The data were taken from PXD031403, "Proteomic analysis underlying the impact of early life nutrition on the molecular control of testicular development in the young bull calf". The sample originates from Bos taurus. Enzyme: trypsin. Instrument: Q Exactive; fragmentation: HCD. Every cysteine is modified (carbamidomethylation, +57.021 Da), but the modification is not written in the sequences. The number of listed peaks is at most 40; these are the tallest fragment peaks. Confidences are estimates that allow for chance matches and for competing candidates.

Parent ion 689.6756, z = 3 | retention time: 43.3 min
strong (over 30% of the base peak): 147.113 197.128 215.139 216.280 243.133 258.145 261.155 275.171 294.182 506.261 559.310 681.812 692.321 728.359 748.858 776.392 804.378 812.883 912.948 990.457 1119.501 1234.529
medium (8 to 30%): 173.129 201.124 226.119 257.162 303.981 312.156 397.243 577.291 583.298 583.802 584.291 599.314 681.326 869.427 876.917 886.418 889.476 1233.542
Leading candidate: ELSIQIDDERQHVNDQK
Probability: 0.99
Could also be: -
Formula: C85H139N27O33
Cleavages seen: 8 of 16
Measured neutral mass: 2066.005 Da
Order not shown by the fragments: E1-L2, E9-D15
Peak annotations: {"y1": 147.113, "internal LS-CO": 173.129, "internal LS": 201.124, "a2": 215.139, "b2": 243.133, "y2-H2O": 257.162, "y2-NH3": 258.145, "y2": 275.171, "b3-H2O": 312.156, "y9 2+": 577.291, "y11 2+": 692.321, "y12 2+": 748.858, "y13-NH3 2+": 804.378, "y13 2+": 812.883, "y14 2+": 869.427, "y15 2+": 912.948}
Likely also present: RVDIDEFDENK (2+), giving y2 261.155, b5 599.314, b6 728.359, b8 990.457, b9 1119.501, b10 1233.542